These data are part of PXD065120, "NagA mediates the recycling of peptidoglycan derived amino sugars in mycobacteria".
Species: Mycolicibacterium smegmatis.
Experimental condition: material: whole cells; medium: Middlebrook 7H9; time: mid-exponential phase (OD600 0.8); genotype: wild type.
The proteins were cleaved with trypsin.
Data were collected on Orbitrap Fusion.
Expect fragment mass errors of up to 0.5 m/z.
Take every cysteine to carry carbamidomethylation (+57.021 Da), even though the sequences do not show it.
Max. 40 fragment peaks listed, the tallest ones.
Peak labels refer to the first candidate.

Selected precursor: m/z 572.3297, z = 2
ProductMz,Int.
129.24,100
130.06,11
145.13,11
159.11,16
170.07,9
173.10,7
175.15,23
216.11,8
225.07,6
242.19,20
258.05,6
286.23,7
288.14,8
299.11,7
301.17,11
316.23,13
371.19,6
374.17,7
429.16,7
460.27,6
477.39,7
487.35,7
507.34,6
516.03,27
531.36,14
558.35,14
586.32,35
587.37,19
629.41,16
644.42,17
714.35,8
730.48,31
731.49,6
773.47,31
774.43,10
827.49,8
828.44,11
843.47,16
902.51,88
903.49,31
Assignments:
b6	586.32
y8	730.48
y1	175.15
y7	629.41
y9	843.47
y6	558.35
a2	145.13
b3	301.17
b9	827.49
y4	374.17
b2	173.10
y10-H2O(2+)	477.39
y3-H2O	299.11
y8+i	731.49
Plausible peptides:
1. TAQLTAALGAAR (99%)
Mods: none | Chemical formula: C48H86N16O16 | Precursor error: +3.6 ppm | Share of listed intensity explained: 29% | Precursor neutral mass: 1142.645 Da